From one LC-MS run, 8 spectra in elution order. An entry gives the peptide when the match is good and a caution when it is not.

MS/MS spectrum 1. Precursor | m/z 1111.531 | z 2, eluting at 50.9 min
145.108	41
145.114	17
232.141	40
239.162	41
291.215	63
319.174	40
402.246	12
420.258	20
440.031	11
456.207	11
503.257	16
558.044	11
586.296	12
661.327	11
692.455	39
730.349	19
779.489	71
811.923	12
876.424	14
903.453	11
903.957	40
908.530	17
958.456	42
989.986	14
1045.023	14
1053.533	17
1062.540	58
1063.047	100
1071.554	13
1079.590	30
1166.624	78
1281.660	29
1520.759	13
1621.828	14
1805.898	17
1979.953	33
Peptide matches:
#1 [iTRAQ4plex]-SSPSTGS[Phospho]LDSGNESK[iTRAQ4plex]EK[iTRAQ4plex], probability 0.95
Order taken from the database: P3-S4, T5-G6, S7-L8, G11-N12
What each peak is:
mz,ion
145.108,whole tag
232.141,b1
291.215,y1
319.174,b2
402.246,y2-18
420.258,y2
503.257,b4
586.296,b5-18
661.327,b6
692.455,y3
730.349,b7-98
779.489,y4
903.453,y15-98(2+)
908.530,y5
958.456,b9-98
1062.540,precursor-98(2+)
1063.047,precursor-98(2+) isotope
1079.590,y7
1166.624,y8
1281.660,y9
1621.828,y13-98
1805.898,y15-98

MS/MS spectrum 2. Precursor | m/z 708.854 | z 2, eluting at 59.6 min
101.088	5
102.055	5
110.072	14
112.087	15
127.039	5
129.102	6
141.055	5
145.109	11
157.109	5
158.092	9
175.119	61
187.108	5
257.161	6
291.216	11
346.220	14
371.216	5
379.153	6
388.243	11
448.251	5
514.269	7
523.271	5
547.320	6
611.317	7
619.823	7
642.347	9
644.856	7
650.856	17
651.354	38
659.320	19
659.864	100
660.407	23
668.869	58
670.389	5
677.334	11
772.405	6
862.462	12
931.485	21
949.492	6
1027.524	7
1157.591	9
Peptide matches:
#1 [iTRAQ4plex]-SRS[Phospho]SDIVSSVR, probability 0.90
#2 [iTRAQ4plex]-SRSS[Phospho]DIVSSVR, probability 0.05
Order taken from the database: S1-R2, S4-D5, S8-V10
What each peak is (best match):
mz,ion
112.087,immonium R-17
145.109,whole tag
157.109,y1-18
158.092,y1-17
175.119,y1
187.108,int(VS)
257.161,y2-17
371.216,b2-17
379.153,b5(2+)
388.243,b2
448.251,y4
523.271,b9-98(2+)
547.320,y5
659.320,b5-98
659.864,precursor-98(2+)
660.407,y6
772.405,b6-98
862.462,y8
931.485,y9-98

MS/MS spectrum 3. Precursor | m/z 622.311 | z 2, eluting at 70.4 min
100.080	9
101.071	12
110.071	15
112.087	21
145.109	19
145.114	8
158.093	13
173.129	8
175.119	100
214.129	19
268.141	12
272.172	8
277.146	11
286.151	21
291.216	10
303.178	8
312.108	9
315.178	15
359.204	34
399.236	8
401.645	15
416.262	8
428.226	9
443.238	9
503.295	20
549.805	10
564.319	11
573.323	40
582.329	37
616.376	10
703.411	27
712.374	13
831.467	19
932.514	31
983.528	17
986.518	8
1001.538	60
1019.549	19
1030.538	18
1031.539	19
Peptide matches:
#1 [iTRAQ4plex]-S[Phospho]TQSLSLQR, probability 0.99
Order taken from the database: none
What each peak is:
mz,ion
101.071,immonium Q
112.087,immonium R-17
145.109,whole tag
158.093,y1-17
175.119,y1
286.151,y2-17
303.178,y2
312.108,b1
315.178,b2-98
399.236,y3-17
416.262,y3
443.238,b3-98
503.295,y4
573.323,precursor-98(2+)
616.376,y5
703.411,y6
831.467,y7
932.514,y8

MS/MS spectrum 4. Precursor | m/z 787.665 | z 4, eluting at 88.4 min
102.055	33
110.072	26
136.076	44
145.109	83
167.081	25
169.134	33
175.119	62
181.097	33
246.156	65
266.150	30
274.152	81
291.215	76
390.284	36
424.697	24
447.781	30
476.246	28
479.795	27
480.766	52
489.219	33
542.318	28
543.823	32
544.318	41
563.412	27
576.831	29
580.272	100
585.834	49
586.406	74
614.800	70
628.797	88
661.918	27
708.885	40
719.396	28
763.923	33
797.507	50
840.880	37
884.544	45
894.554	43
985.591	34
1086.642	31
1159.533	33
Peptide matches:
#1 [iTRAQ4plex]-EPTK[iTRAQ4plex]PLES[Phospho]PTSPVSNETTSSFK[iTRAQ4plex]K[iTRAQ4plex], probability 0.45
#2 [iTRAQ4plex]-EPTK[iTRAQ4plex]PLESPTS[Phospho]PVSNETTSSFK[iTRAQ4plex]K[iTRAQ4plex], probability 0.40
#3 [iTRAQ4plex]-EPTK[iTRAQ4plex]PLESPT[Phospho]SPVSNETTSSFK[iTRAQ4plex]K[iTRAQ4plex], probability 0.10
What each peak is (best match):
mz,ion
102.055,immonium E
145.109,whole tag
246.156,a1
274.152,b1
291.215,y1
542.318,b7(2+)
543.823,y7(2+)
563.412,y2
576.831,b8-98(2+)
708.885,y10(2+)
719.396,b11-98(2+)
797.507,y4
884.544,y5
985.591,y6
1086.642,y7

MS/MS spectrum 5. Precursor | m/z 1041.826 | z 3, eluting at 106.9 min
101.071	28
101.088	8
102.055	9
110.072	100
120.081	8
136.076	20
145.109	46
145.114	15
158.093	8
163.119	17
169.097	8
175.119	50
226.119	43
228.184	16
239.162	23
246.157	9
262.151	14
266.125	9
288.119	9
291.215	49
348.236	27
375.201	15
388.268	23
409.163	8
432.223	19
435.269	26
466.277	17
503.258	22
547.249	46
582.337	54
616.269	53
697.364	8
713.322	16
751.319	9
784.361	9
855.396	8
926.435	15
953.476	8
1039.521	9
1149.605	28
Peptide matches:
#1 [iTRAQ4plex]-TEGDS[Phospho]PAAALSPQMHQEPVQQDFSGK[iTRAQ4plex], probability 0.90
Order taken from the database: S5-E17, P18-V19
What each peak is:
mz,ion
101.071,immonium Q
102.055,immonium E
110.072,immonium H
120.081,immonium F
145.109,whole tag
169.097,int(PA)
226.119,int(PQ)
246.157,b1
266.125,int(HQ)
291.215,y1
348.236,y2
375.201,b2
432.223,b3
435.269,y3
547.249,b4
582.337,y4
616.269,b5-98
697.364,y5
713.322,b6-98
751.319,int(PQMHQE)
784.361,b7-98
855.396,b8-98
926.435,b9-98
953.476,y7
1039.521,b10-98
1149.605,y9

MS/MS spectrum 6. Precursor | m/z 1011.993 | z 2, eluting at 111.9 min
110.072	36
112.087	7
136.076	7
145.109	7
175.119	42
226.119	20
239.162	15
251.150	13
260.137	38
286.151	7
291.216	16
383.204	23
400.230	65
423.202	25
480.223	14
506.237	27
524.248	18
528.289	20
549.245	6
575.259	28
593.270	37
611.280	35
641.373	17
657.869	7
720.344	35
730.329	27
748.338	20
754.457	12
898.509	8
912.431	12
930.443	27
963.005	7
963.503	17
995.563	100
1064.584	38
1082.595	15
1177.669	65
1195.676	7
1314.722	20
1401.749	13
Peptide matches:
#1 [iTRAQ4plex]-DYTSHLS[Phospho]PGSIIQPQR, probability 0.99
Order taken from the database: L6-S7, G9-S10, P14-Q15
What each peak is:
mz,ion
110.072,immonium H
112.087,immonium R-17
136.076,immonium Y
145.109,whole tag
175.119,y1
226.119,int(QP)
251.150,int(HL)
260.137,b1
286.151,y2-17
383.204,y3-17
400.230,y3
423.202,b2
506.237,b3-18
524.248,b3
528.289,y4
593.270,b4-18
611.280,b4
641.373,y5
657.869,y12-98(2+)
720.344,a5
730.329,b5-18
748.338,b5
754.457,y6
898.509,y8
930.443,b7-98
963.005,precursor-98(2+)
963.503,precursor-98(2+) isotope
995.563,y9
1064.584,y10-98
1177.669,y11-98
1314.722,y12-98
1401.749,y13-98

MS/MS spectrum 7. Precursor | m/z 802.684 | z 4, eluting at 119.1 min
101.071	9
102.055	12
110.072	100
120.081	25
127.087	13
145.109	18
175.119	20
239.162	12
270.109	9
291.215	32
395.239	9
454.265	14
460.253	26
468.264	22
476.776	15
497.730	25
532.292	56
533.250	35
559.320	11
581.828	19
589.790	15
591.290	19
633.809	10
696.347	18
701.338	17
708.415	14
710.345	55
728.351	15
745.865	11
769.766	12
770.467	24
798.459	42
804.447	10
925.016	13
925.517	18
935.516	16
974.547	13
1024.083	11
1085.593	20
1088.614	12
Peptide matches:
#1 [iTRAQ4plex]-RAEPSLHQVVLQPSRLS[Phospho]PLTQSPLSSR, probability 0.70
#2 [iTRAQ4plex]-RAEPSLHQVVLQPS[Phospho]RLSPLTQSPLSSR, probability 0.15
What each peak is (best match):
mz,ion
101.071,immonium Q
102.055,immonium E
110.072,immonium H
145.109,whole tag
175.119,y1
468.264,b7(2+)
532.292,b8(2+)
559.320,y5
581.828,b9(2+)
770.467,a6
798.459,b6
804.447,y15-98(2+)
925.016,y17-98(2+)
925.517,y17-98(2+) isotope
935.516,b7
974.547,y18-98(2+)
1024.083,y19-98(2+)
1085.593,y10

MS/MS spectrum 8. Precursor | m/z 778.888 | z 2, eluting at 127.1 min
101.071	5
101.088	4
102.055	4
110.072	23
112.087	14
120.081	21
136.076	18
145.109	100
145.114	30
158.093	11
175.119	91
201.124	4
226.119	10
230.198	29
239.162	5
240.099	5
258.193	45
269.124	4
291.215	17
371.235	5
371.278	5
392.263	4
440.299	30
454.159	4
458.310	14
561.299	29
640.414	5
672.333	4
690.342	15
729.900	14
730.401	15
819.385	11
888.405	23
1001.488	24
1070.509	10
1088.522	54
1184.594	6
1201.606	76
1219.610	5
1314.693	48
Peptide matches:
#1 [iTRAQ4plex]-ILSLS[Phospho]EEGSLER, probability 0.99
Order taken from the database: L4-S5, G8-E11
What each peak is:
mz,ion
102.055,immonium E
112.087,immonium R-17
145.109,whole tag
158.093,y1-17
175.119,y1
201.124,int(LS)
230.198,a1
258.193,b1
371.278,b2
440.299,b3-18
458.310,b3
561.299,y5
640.414,b5-98
672.333,y6-18
690.342,y6
729.900,precursor-98(2+)
730.401,precursor-98(2+) isotope
819.385,y7
888.405,y8-98
1001.488,y9-98
1088.522,y10-98
1201.606,y11-98

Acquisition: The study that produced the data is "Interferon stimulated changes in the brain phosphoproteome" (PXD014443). The sample derives from Mus musculus. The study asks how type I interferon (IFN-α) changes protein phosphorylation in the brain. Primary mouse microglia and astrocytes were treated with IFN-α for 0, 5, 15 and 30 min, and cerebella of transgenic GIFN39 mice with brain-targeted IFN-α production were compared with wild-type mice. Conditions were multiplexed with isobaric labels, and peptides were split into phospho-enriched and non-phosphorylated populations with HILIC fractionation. Proteins were proteolysed with trypsin. Acquisition instrument: Q Exactive.